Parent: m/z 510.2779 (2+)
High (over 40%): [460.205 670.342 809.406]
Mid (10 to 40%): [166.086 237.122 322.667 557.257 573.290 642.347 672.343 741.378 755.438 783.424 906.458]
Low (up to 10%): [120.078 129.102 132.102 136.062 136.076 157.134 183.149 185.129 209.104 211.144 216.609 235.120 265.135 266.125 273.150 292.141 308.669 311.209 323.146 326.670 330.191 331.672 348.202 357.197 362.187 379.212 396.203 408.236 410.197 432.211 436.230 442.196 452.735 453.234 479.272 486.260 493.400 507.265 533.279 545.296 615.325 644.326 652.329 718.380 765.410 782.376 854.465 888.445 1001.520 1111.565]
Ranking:
1. LPHGAGHLAF | confident, 99%
Precursor error: +6.3 ppm
Backbone bonds with an ion: 8 of 9
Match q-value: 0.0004
Protein match: WD repeat-containing protein 46 (WDR46, O15213)
Location: 400-409
Organism: Homo sapiens
Labelled peaks: 120.078 [imm. F], 157.134 [int LA-CO], 166.086 [y1+], 183.149 [a2+], 185.129 [int LA], 211.144 [b2+], 235.120 [int PH], 237.122 [y2+], 266.125 [int HGA], 292.141 [int PHG], 323.146 [int HGAG], 326.670 [b7-H2O++], 330.191 [b3-H2O+], 348.202 [b3+], 533.279 [b6+], 557.257 [int PHGAGH], 615.325 [y6+], 642.347 [a7+], 652.329 [b7-H2O+], 670.342 [b7+], 672.343 [y7+], 765.410 [b8-H2O+], 783.424 [b8+], 809.406 [y8+], 854.465 [b9+], 906.458 [y9+]

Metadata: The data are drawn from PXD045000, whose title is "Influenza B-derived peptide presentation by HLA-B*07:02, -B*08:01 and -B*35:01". Origin (species): Homo sapiens. The sample: strain: C1R.B*35:01; material: B-lymphoblastoid cells; genotype: transfected with HLA-B*35:01; treatment: uninfected; extract: HLA class I peptides immunopurified with W6/32 antibody; fraction: pool 9. Proteolytic digestion was not part of the sample preparation. Tandem mass spectra were obtained on Q Exactive.